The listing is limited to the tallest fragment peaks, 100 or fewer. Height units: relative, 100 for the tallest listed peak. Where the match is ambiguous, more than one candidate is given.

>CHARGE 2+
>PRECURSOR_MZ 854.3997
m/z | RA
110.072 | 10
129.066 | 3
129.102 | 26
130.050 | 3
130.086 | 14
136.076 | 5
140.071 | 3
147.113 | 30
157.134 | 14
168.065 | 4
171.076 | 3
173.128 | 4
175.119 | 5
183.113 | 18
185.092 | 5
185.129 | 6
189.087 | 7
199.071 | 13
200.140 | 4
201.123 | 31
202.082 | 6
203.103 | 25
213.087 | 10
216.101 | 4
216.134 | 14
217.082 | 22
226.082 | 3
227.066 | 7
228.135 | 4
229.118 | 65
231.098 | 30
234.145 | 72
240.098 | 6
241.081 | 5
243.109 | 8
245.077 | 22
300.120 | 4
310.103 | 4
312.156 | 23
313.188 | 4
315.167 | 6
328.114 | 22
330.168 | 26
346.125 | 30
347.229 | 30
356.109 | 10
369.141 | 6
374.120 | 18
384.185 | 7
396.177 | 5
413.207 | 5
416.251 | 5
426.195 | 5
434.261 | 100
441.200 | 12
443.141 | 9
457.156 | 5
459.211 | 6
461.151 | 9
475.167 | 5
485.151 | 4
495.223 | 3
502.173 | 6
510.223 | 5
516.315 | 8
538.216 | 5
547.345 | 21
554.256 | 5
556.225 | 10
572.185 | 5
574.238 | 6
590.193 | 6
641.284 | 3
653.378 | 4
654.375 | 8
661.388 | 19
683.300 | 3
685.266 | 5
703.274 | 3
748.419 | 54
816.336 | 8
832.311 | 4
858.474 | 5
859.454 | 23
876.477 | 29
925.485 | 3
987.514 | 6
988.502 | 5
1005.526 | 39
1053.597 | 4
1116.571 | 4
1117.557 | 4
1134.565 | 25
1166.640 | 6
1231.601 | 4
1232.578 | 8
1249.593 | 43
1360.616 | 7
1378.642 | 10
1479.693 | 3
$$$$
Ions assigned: 147.113 -> y1, 234.145 -> y2, 347.229 -> y3, 434.261 -> y4, 547.345 -> y5, 661.388 -> y6, 748.419 -> y7, 876.477 -> y8, 1005.526 -> y9, 1134.565 -> y10, 1249.593 -> y11, 1378.642 -> y12, 1479.693 -> y13, 229.118 -> b2, 330.168 -> b3, 459.211 -> b4, 574.238 -> b5, 703.274 -> b6, 832.311 -> b7, 129.102 -> y1-H2O, 130.086 -> y1-NH3, 216.134 -> y2-H2O, 416.251 -> y4-H2O, 858.474 -> y8-H2O, 859.454 -> y8-NH3, 987.514 -> y9-H2O, 988.502 -> y9-NH3, 1232.578 -> y11-NH3, 1360.616 -> y12-H2O, 312.156 -> b3-H2O, 441.200 -> b4-H2O, 556.225 -> b5-H2O, 685.266 -> b6-H2O, 201.123 -> a2, 189.087 -> DT-CO internal, 199.071 -> DT-H2O internal, 200.140 -> NI-CO internal, 202.082 -> SN internal, 203.103 -> TE-CO internal, 213.087 -> TE-H2O internal, 217.082 -> DT internal, 227.066 -> ED-H2O internal, 228.135 -> NI internal, 231.098 -> TE internal, 245.077 -> ED internal, 315.167 -> SNI internal, 328.114 -> DTE-H2O internal, 346.125 -> DTE internal, 356.109 -> EDE-H2O internal, 374.120 -> EDE internal, 461.151 -> DTED internal, 475.167 -> TEDE internal
Candidate peptides: {"LDTEDEEQSNISLSK": "firm, 99%"}
Theoretical neutral mass: 1706.7847 Da; Error: +0.1 ppm; Intensity explained: 80%; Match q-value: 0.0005; Observed mass: 1706.785 Da

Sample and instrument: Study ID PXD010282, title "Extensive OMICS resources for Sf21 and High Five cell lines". The study covers Spodoptera frugiperda and Trichoplusia ni. Sample conditions: strain: Sf21; material: cells; extract: tryptic peptides, high pH reversed-phase prefractionated; method: MaxQuant Andromeda peak list, HCD FTMS. The peptides result from digestion with trypsin. Fragment m/z values are singly charged equivalents where a charge could be assigned, and as recorded otherwise.